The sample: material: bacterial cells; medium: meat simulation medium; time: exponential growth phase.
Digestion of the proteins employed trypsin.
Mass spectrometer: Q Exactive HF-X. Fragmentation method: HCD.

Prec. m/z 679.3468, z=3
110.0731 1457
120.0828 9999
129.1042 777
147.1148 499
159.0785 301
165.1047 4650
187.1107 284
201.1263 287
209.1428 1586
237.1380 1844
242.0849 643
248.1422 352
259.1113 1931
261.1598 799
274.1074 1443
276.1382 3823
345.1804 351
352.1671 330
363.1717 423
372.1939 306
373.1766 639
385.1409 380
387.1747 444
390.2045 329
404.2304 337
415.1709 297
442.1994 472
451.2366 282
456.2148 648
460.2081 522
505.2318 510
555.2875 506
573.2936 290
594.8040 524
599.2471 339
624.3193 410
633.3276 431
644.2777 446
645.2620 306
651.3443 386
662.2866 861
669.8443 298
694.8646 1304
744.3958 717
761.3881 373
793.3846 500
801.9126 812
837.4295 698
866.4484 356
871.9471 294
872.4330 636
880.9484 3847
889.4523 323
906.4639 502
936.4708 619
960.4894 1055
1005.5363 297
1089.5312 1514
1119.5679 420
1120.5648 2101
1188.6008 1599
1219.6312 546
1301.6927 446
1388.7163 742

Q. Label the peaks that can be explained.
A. 120.08 imm F; 129.10 y1-H2O; 147.11 y1; 159.08 internal-SA; 187.11 internal-VS; 201.13 internal-SI; 248.14 a2; 259.11 b2-NH3; 261.16 y2; 274.11 internal-SAD; 276.14 b2; 363.17 b3; 372.19 y3-H2O; 373.18 y3-NH3; 390.20 y3; 505.23 y4; 594.80 y10²⁺; 633.33 y5; 651.34 y11²⁺; 694.86 y12²⁺; 744.40 y13²⁺; 761.39 y6; 801.91 y14²⁺; 837.43 y15²⁺; 871.95 y16-H2O²⁺; 872.43 y16-NH3²⁺; 880.95 y16²⁺; 889.45 y7; 936.47 y17-NH3²⁺; 960.49 y8; 1089.53 y9; 1188.60 y10; 1301.69 y11; 1388.72 y12

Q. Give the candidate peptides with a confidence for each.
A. FQSADVSIVEAQQKDENK
Confidence: 99%

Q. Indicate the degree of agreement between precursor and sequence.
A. The expected m/z is 679.3359, making the error +16.1 ppm.